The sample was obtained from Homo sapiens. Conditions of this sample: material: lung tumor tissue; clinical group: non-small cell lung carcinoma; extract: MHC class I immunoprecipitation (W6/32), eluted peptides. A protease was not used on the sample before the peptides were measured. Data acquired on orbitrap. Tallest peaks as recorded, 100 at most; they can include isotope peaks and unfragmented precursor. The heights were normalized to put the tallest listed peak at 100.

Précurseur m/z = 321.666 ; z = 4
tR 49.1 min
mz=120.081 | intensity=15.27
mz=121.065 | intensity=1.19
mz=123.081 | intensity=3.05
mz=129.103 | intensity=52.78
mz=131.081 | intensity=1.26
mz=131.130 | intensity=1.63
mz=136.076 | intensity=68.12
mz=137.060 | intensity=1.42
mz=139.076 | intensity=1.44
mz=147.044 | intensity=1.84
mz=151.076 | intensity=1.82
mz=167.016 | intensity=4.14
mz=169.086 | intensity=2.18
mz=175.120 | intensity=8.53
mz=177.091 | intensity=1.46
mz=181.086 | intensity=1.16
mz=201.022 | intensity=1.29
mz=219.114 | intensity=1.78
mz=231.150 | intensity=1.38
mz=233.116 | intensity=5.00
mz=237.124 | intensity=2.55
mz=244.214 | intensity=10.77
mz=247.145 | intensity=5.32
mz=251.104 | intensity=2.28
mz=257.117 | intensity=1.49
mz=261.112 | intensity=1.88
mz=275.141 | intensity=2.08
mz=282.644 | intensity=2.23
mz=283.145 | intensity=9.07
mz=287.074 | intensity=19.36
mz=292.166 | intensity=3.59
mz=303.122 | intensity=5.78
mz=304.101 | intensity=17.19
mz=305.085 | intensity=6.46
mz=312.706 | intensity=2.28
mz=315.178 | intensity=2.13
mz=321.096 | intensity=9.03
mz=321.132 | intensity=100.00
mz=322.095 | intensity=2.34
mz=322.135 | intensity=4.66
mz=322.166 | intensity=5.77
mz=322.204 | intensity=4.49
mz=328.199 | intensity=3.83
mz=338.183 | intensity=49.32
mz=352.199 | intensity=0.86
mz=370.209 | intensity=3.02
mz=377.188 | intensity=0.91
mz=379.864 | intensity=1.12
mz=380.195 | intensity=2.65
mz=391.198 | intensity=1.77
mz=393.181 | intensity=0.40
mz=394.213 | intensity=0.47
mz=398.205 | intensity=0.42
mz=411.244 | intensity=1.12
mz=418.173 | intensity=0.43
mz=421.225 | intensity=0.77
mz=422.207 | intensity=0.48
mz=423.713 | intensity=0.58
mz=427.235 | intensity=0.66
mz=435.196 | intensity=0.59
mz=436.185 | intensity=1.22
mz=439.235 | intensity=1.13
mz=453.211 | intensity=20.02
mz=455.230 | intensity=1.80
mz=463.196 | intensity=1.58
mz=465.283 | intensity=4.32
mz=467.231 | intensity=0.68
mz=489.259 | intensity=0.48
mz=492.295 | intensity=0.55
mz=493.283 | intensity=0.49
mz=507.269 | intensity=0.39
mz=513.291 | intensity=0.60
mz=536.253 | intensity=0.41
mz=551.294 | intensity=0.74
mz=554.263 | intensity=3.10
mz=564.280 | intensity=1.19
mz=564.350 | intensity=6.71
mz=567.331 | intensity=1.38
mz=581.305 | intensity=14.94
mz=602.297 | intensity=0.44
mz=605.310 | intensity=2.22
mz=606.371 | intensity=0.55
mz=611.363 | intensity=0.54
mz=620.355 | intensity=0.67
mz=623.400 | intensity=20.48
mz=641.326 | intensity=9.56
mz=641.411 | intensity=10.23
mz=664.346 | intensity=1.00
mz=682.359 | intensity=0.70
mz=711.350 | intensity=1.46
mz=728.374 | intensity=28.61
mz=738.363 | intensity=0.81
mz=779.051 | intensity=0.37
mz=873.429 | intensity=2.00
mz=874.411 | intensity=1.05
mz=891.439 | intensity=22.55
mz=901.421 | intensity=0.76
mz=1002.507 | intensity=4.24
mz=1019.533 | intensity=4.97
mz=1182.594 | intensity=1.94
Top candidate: TYKYFKDYR (firm, 99%)
Modified residues: none
Monoisotopic mass: 1282.6346 Da
Explained intensity: 41%
Bonds covered: 8 of 8
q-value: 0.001
Species: Homo sapiens
Residues the ladder does not order: none
Fragment annotation:
| m/z | ion |
|---|---|
| 120.081 | imm(F) |
| 136.076 | imm(Y) |
| 175.120 | y1 |
| 237.124 | a2 |
| 282.644 | y4-NH3²⁺ |
| 292.166 | internal YK |
| 338.183 | y2 |
| 391.198 | internal FKD |
| 435.196 | y3-H2O |
| 436.185 | y3-NH3 |
| 439.235 | internal KYF |
| 453.211 | y3 |
| 455.230 | internal YKY |
| 554.263 | internal YFKD |
| 564.280 | y4-NH3 |
| 567.331 | internal KYFK |
| 581.305 | y4 |
| 602.297 | internal YKYF |
| 711.350 | y5-NH3 |
| 728.374 | y5 |
| 873.429 | y6-H2O |
| 874.411 | y6-NH3 |
| 891.439 | y6 |
| 1002.507 | y7-NH3 |
| 1019.533 | y7 |
| 1182.594 | y8 |